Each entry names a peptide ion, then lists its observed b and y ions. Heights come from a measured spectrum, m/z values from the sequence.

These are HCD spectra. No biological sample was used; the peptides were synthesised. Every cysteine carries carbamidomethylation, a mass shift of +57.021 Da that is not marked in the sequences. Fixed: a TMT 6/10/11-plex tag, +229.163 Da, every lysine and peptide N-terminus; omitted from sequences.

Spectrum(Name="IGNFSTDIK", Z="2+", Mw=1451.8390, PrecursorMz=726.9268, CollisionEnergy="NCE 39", peaks={
    343.254: (46.0, "b1"),
    376.276: (67.0, "y1"),
    400.276: (22.0, "b2"),
    489.360: (100.0, "y2"),
    514.319: (38.0, "b3"),
    604.387: (14.0, "y3"),
    661.387: (15.0, "b4"),
    705.434: (11.0, "y4"),
    748.419: (10.0, "b5"),
    792.466: (13.0, "y5"),
    849.467: (4.0, "b6"),
    939.535: (6.0, "y6"),
    964.494: (39.0, "b7"),
    1053.578: (2.0, "y7"),
    1077.578: (5.0, "b8"),
    1110.599: (10.0, "y8")
})

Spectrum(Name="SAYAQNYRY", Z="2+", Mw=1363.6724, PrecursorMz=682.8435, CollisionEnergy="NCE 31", peaks={
    182.081: (12.0, "y1"),
    317.202: (36.0, "b1"),
    338.182: (14.0, "y2"),
    388.239: (44.0, "b2"),
    501.246: (7.0, "y3"),
    551.303: (81.0, "b3"),
    592.307: (68.0, "b8++"),
    622.340: (88.0, "b4"),
    743.347: (14.0, "y5"),
    750.398: (96.0, "b5"),
    814.384: (46.0, "y6"),
    864.441: (100.0, "b6"),
    977.448: (35.0, "y7"),
    1027.505: (39.0, "b7"),
    1048.485: (63.0, "y8")
})

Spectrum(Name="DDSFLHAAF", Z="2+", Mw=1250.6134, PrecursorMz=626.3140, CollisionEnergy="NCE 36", peaks={
    166.086: (3.0, "y1"),
    237.123: (1.0, "y2"),
    345.197: (2.0, "b1"),
    445.219: (2.0, "y4"),
    460.224: (9.0, "b2"),
    472.737: (27.0, "b6++"),
    508.256: (8.0, "b7++"),
    543.775: (2.0, "b8++"),
    547.256: (15.0, "b3"),
    694.325: (65.0, "b4"),
    807.409: (100.0, "b5")
})

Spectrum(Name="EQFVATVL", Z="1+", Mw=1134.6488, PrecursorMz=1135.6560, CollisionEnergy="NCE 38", peaks={
    231.170: (1.0, "y2"),
    359.213: (53.0, "b1"),
    487.271: (96.0, "b2"),
    634.340: (100.0, "b3"),
    733.408: (54.0, "b4"),
    804.445: (36.0, "b5"),
    905.493: (14.0, "b6"),
    1004.561: (2.0, "b7")
})

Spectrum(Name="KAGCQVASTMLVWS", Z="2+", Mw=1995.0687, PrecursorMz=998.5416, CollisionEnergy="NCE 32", peaks={
    292.129: (8.0, "y2"),
    391.198: (1.0, "y3"),
    587.344: (29.0, "b7++"),
    587.428: (4.0, "b1"),
    630.860: (32.0, "b8++"),
    658.465: (1.0, "b2"),
    681.384: (90.0, "b9++"),
    746.904: (100.0, "b10++"),
    803.446: (92.0, "b11++"),
    852.981: (27.0, "b12++"),
    875.517: (1.0, "b4"),
    946.020: (3.0, "b13++"),
    1003.576: (4.0, "b5"),
    1102.644: (6.0, "b6"),
    1173.681: (5.0, "b7"),
    1260.714: (3.0, "b8"),
    1361.761: (3.0, "b9"),
    1492.802: (3.0, "b10"),
    1605.886: (3.0, "b11"),
    1704.954: (2.0, "b12")
})

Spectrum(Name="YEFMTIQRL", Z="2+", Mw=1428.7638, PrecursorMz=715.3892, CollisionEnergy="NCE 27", peaks={
    288.203: (8.0, "y2"),
    393.234: (36.0, "b1"),
    522.276: (45.0, "b2"),
    529.346: (9.0, "y4"),
    630.393: (11.0, "y5"),
    649.842: (100.0, "b8++"),
    669.345: (23.0, "b3"),
    761.434: (12.0, "y6"),
    800.385: (25.0, "b4"),
    901.433: (29.0, "b5"),
    908.502: (33.0, "y7"),
    1014.517: (30.0, "b6"),
    1037.545: (35.0, "y8"),
    1142.575: (19.0, "b7")
})

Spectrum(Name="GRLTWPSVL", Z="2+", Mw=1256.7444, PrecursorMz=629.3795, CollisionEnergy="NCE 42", peaks={
    132.102: (16.3, "y1"),
    231.170: (23.9, "y2"),
    287.192: (4.3, "b1"),
    318.202: (3.3, "y3"),
    329.216: (28.3, "b4++"),
    415.255: (23.9, "y4"),
    422.256: (34.8, "b5++"),
    443.293: (16.3, "b2"),
    470.782: (40.2, "b6++"),
    514.298: (100.0, "b7++"),
    556.377: (6.5, "b3"),
    563.832: (14.1, "b8++"),
    601.334: (4.3, "y5"),
    657.424: (18.5, "b4"),
    843.504: (21.7, "b5"),
    940.557: (3.3, "b6"),
    1027.589: (17.4, "b7")
})